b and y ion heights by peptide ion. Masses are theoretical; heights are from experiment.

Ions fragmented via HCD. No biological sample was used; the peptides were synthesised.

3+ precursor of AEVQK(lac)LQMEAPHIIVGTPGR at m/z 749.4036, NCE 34
175.119 = 153 y1
201.087 = 897 b2
232.140 = 14 y2
300.155 = 232 b3
329.193 = 178 y3
428.214 = 97 b4
430.241 = 73 y4
475.283 = 226 y9²⁺
487.262 = 533 y5
523.809 = 354 y10²⁺
559.327 = 141 y11²⁺
586.331 = 502 y6
623.849 = 92 y12²⁺
628.330 = 171 b5
689.369 = 252 y13²⁺
699.415 = 904 y7
717.856 = 13 b12²⁺
741.414 = 29 b6
753.398 = 221 y14²⁺
774.398 = 13 b13²⁺
809.940 = 313 y15²⁺
812.499 = 439 y8
869.473 = 18 b7
909.998 = 168 y16²⁺
949.558 = 164 y9
974.028 = 30 y17²⁺
1000.513 = 27 b8
1023.562 = 18 y18²⁺
1046.611 = 1000 y10
1117.648 = 339 y11
1246.690 = 245 y12
1377.731 = 257 y13
1505.789 = 106 y14
1618.873 = 83 y15

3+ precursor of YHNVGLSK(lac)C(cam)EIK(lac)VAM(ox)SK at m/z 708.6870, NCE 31
147.113 = 1000 y1
234.145 = 197 y2
286.135 = 48 b5²⁺
301.130 = 153 b2
381.180 = 630 y3
415.172 = 452 b3
432.747 = 149 y7²⁺
452.217 = 843 y4
486.251 = 33 b8²⁺
514.241 = 404 b4
551.286 = 700 y5
571.262 = 401 b5
630.788 = 18 b10²⁺
684.346 = 461 b6
751.402 = 986 y6
771.378 = 207 b7
777.399 = 145 y12²⁺
864.486 = 323 y7
872.440 = 33 b14²⁺
971.495 = 168 b8
993.529 = 106 y8
1131.525 = 30 b9

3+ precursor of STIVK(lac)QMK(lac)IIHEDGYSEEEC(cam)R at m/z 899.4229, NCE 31
175.119 = 246 y1
189.087 = 691 b2
302.171 = 1000 b3
401.239 = 291 b4
486.690 = 31 y7²⁺
587.331 = 14 b9²⁺
601.356 = 139 b5
729.414 = 122 b6
860.455 = 61 b7
918.907 = 38 y14²⁺
1029.394 = 19 y8
1060.571 = 15 b8
1181.560 = 19 b19²⁺
1305.115 = 30 y20²⁺

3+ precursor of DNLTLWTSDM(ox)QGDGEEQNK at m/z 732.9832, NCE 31
131.081 = 170 y2²⁺
147.113 = 1000 y1
195.111 = 82 y3²⁺
230.077 = 813 b2
261.156 = 294 y2
343.161 = 376 b3
389.214 = 175 y3
410.178 = 41 y7²⁺
444.209 = 171 b4
518.257 = 421 y4
557.293 = 19 b5
576.235 = 16 y10²⁺
647.299 = 152 y5
677.265 = 50 y12²⁺
704.321 = 455 y6
743.372 = 111 b6
819.348 = 135 y7
820.828 = 81 y14²⁺
876.369 = 509 y8
877.370 = 67 y15²⁺
984.436 = 167 y17²⁺
1004.428 = 25 y9
1266.490 = 85 y11
1353.522 = 132 y12
1454.570 = 8 y13